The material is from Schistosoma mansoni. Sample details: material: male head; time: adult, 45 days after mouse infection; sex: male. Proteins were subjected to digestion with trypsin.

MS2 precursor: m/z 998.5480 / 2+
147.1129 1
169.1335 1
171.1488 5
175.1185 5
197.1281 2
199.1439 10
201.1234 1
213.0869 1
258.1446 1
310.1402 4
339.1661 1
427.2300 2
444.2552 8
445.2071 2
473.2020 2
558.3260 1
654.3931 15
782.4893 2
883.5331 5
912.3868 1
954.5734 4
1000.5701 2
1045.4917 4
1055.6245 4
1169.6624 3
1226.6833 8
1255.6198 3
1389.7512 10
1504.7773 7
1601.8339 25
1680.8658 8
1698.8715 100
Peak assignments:
175.1185	y(1)
444.2552	y(4)
654.3931	y(6)
782.4893	y(7)
883.5331	y(8)
954.5734	y(9)
1055.6245	y(10)
1169.6624	y(11)
1226.6833	y(12)
1389.7512	y(13)
1504.7773	y(14)
1601.8339	y(15)
1698.8715	y(16)
199.1439	b(2)
427.2300	y(4)-NH3
1680.8658	y(16)-H2O
171.1488	a(2)
169.1335	int. VP-CO
197.1281	int. VP
213.0869	int. PD
310.1402	int. PPD
473.2020	int. PPDY
Peptide: VVVPPDYGNTATKPIPATR (near certain, 99%)
PTMs: none | Calculated mass: 1995.0789 Da | Precursor mass error: +1.3 ppm | Stretches of unproven order: P14-I15, P16-T18